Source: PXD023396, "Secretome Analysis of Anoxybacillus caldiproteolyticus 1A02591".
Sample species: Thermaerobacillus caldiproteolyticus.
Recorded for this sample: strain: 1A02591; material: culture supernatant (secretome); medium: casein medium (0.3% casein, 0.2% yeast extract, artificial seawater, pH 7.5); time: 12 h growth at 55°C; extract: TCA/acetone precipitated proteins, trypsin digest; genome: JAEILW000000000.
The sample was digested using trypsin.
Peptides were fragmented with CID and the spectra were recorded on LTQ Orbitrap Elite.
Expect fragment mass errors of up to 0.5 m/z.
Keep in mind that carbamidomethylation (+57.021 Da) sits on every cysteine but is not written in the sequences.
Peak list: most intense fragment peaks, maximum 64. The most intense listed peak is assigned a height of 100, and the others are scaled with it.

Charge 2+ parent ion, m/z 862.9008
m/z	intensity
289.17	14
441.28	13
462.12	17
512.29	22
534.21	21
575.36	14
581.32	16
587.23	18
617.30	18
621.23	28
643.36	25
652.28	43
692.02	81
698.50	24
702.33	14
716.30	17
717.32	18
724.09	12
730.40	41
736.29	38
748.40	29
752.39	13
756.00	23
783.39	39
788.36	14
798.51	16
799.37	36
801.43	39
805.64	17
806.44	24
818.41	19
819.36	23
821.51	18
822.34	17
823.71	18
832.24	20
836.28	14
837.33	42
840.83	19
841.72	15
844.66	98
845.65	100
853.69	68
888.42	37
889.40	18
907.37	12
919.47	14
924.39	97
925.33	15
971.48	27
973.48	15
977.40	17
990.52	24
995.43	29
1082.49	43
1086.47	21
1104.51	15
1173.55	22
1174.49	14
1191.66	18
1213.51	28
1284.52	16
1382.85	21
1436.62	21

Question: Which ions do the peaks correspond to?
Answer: 289.17 y2; 534.21 y4; 621.23 y5; 736.29 y6; 837.33 y7; 924.39 y8; 995.43 y9; 1082.49 y10; 1213.51 y11; 1284.52 y12; 756.00 y14²⁺; 805.64 y15²⁺; 441.28 b4; 512.29 b5; 643.36 b6; 730.40 b7; 801.43 b8; 888.42 b9; 1104.51 b11; 1191.66 b12; 1436.62 b14; 819.36 y7-H2O; 907.37 y8-NH3; 977.40 y9-H2O; 783.39 b8-H2O; 971.48 b10-H2O; 1086.47 b11-H2O; 1173.55 b12-H2O; 702.33 a7; 853.69 parent-H2O²⁺; 889.40 b9 iso1; 925.33 y8 iso1; 1174.49 b12-H2O iso1

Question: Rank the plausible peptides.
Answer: DVILAMSASTDSNMNR
Estimated confidence: 99%

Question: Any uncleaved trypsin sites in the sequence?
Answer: No missed cleavages.

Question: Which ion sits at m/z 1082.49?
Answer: mz=1082.49; ion=y10; description=the last 10 residues (SASTDSNMNR), charge 1+